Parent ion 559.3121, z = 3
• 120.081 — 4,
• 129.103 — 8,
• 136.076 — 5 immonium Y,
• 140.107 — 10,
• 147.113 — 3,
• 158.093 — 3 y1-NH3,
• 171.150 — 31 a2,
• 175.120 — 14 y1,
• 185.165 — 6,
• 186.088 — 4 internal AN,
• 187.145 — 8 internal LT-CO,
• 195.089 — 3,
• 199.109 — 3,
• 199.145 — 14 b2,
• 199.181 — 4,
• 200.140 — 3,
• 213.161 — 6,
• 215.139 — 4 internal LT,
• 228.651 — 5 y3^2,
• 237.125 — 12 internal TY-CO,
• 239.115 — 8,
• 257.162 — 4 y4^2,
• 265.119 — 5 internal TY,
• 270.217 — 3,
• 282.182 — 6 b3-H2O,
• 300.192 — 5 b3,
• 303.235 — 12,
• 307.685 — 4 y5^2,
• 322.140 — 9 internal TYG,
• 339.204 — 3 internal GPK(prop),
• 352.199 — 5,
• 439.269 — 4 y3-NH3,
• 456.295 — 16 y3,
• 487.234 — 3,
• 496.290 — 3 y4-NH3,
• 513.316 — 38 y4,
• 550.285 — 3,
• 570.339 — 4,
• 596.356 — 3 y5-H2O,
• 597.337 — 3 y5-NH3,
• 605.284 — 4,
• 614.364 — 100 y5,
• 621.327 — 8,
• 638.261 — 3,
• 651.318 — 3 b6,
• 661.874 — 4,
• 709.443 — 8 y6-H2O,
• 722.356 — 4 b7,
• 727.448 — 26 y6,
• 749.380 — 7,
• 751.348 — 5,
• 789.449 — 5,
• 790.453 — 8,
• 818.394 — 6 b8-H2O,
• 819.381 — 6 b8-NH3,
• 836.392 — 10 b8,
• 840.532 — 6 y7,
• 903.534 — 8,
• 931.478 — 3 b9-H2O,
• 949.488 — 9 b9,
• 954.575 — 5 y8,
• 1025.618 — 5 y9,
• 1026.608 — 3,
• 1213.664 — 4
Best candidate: VVTYGMANLLTGPK(prop)R - probable
PTMs: propionylation on K14
Calculated mass: 1674.9127 Da
Precursor error: +1.0 ppm
Matched intensity: 73%
Bond coverage: 10 of 14
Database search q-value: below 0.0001
Organism: Homo sapiens
Precursor neutral mass: 1674.914 Da

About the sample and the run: The specimen is from Homo sapiens. Sample details: strain: U2OS; material: cells (histone gel bands from total extract). The digest was prepared with trypsin. For these measurements the instrument was Q Exactive HF and fragmentation was done by HCD.